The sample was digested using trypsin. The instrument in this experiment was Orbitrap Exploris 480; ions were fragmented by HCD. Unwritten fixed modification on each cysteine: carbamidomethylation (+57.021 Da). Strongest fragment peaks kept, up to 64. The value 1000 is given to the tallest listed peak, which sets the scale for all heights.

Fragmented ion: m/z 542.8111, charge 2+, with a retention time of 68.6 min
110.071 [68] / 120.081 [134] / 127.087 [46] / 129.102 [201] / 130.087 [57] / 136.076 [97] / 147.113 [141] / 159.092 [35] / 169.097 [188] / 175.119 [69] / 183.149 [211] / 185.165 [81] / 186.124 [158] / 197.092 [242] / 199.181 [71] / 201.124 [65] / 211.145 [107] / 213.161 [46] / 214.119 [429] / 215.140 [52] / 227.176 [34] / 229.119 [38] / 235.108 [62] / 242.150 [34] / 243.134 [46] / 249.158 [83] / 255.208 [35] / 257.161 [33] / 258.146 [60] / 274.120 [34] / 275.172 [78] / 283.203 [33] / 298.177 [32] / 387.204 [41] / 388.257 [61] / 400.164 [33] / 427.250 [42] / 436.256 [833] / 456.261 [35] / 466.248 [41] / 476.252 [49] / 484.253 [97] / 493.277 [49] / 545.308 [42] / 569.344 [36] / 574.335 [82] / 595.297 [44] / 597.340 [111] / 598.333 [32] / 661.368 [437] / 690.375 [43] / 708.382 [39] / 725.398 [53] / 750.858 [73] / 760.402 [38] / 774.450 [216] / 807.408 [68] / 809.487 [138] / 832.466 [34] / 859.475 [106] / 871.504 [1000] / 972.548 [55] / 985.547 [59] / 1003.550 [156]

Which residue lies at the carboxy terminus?
Lysine, written K.

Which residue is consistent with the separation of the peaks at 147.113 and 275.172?
gap=128.059; residue=glutamine (Q); residue mass=128.059

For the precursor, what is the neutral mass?
1083.608 Da; that is (m/z − 1.00728) times 2.

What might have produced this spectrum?
VNPLSWIQK (confidence 99%)

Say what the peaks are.
- 129.102: y1-H2O
- 130.087: y1-NH3
- 147.113: y1
- 159.092: imm(W)
- 183.149: int(PL-CO)
- 186.124: a2
- 197.092: b2-NH3
- 201.124: int(LS)
- 211.145: int(PL)
- 214.119: b2
- 242.150: int(IQ)
- 257.161: y2-H2O
- 258.146: y2-NH3
- 274.120: int(SW)
- 275.172: y2
- 298.177: int(PLS)
- 387.204: int(LSW)
- 388.257: y3
- 427.250: y7-H2O^2
- 436.256: y7^2
- 484.253: int(PLSW)
- 493.277: y8^2
- 574.335: y4
- 597.340: int(PLSWI)
- 661.368: y5
- 725.398: int(PLSWIQ)
- 774.450: y6
- 871.504: y7
- 985.547: y8

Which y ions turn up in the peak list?
y1, y2, y3, y4, y5, y6, y7 and y8.

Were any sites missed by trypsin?
No missed sites.

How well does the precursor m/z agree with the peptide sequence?
The calculated value is m/z 542.8111, and the resulting error is 0.0 ppm.